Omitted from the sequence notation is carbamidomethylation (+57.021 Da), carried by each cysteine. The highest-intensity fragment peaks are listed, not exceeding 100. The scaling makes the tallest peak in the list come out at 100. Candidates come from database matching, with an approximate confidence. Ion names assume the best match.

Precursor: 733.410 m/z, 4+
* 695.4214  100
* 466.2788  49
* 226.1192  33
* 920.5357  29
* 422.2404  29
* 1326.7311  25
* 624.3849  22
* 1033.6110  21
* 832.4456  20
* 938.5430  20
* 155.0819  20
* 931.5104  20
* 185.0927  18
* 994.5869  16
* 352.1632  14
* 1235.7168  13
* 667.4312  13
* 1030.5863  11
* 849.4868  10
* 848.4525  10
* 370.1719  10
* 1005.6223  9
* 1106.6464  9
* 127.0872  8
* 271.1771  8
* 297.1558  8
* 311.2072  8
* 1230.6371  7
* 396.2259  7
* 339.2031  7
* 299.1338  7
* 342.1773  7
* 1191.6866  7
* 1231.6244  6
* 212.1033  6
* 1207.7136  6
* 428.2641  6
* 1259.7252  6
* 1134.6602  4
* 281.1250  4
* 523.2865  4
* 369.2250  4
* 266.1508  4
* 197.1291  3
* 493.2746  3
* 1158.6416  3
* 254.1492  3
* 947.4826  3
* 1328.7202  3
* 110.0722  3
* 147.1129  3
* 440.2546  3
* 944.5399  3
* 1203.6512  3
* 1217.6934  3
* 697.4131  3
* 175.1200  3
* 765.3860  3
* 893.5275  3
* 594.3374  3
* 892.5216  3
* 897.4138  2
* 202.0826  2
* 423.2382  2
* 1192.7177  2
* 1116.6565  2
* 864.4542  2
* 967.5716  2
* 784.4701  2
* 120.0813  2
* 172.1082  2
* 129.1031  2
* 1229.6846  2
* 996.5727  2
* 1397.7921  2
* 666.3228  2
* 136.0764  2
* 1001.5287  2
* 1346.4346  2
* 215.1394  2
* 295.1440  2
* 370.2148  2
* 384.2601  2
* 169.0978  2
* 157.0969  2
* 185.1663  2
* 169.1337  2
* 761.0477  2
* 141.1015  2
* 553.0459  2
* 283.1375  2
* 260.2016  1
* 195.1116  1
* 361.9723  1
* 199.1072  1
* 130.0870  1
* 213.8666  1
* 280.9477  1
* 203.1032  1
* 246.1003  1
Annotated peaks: [(175.12, "y1"), (369.23, "y3"), (466.28, "y4"), (594.34, "y5"), (832.45, "y7"), (931.51, "y8"), (1030.59, "y9"), (1158.64, "y10"), (1229.68, "y11"), (1326.73, "y12"), (848.45, "y17^2+"), (1203.65, "y25^2+"), (428.26, "b4"), (624.38, "b6"), (695.42, "b7"), (849.49, "b9"), (920.54, "b10"), (1033.61, "b11"), (1134.66, "b12"), (1235.72, "b13"), (127.09, "b2-NH3^2+"), (1116.66, "b12-H2O"), (1217.69, "b13-H2O"), (667.43, "a7"), (1005.62, "a11"), (1207.71, "a13"), (141.10, "int. AP-CO"), (155.08, "int. PG"), (157.10, "int. SP-CO"), (169.10, "int. AP"), (169.13, "int. PV-CO"), (185.09, "int. SP"), (195.11, "int. PP"), (197.13, "int. PV"), (199.11, "int. TP"), (202.08, "int. GGS"), (203.10, "int. TT"), (212.10, "int. PGG"), (215.14, "int. LT"), (226.12, "int. QP"), (297.16, "int. PAQ"), (299.13, "int. PGGS"), (339.20, "int. PGAL"), (370.17, "int. PGGSA"), (396.23, "int. PAQV"), (422.24, "int. PVAPG"), (440.25, "int. PGALT"), (493.27, "int. PVAPGA"), (110.07, "imm(H)")]
Proposed peptides: {"RLASPVAPGALTTPGGSAPAQVVHTQPPPR": 0.90}
Formula: C129H212N40O38; Explained intensity: 74%; Organism: Homo sapiens; Measured neutral mass: 2929.611 Da

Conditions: This one is from Homo sapiens. Conditions of this sample: strain: HEK293T; material: cells; method: Q Exactive, data-dependent MS/MS. Protease used: trypsin. Fragmentation was carried out by HCD.